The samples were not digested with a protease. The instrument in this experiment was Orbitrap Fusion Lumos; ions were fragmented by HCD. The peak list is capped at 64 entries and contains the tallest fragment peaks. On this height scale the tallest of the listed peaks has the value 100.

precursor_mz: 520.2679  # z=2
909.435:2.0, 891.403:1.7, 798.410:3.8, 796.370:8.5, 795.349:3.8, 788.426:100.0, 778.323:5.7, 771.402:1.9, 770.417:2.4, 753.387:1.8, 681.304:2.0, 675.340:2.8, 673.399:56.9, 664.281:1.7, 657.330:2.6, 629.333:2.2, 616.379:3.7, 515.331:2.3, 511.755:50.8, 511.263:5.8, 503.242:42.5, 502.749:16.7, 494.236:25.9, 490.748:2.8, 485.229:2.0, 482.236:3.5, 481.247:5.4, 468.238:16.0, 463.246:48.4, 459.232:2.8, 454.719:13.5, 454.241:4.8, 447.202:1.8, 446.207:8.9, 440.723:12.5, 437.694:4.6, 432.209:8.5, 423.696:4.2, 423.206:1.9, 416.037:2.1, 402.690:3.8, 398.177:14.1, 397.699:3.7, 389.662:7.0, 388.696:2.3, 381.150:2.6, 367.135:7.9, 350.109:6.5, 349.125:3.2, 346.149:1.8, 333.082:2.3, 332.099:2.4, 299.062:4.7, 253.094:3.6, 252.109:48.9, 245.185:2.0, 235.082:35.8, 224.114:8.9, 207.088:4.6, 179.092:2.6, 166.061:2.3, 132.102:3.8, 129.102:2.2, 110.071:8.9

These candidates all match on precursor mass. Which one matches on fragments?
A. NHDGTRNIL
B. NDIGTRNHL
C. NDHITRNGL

Answer A: NHDGTRNIL.

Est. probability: 0.99
Fragment ions:
y1: 132.102
y2: 245.185
y4: 515.331
y5: 616.379
y6: 673.399
y7: 788.426
y8++: 463.246
b2: 252.109
b3: 367.135
b6: 681.304
b7: 795.349
b7++: 398.177
b8++: 454.719
y7-H2O: 770.417
y7-NH3: 771.402
y8-H2O++: 454.241
b2-NH3: 235.082
b3-H2O: 349.125
b3-NH3: 350.109
b6-NH3: 664.281
b7-NH3: 778.323
b7-NH3++: 389.662
b8-NH3: 891.403
b8-NH3++: 446.207
a2: 224.114
p-H2O++: 511.263
p-NH3++: 511.755
int HD: 253.094
Imm-H: 110.071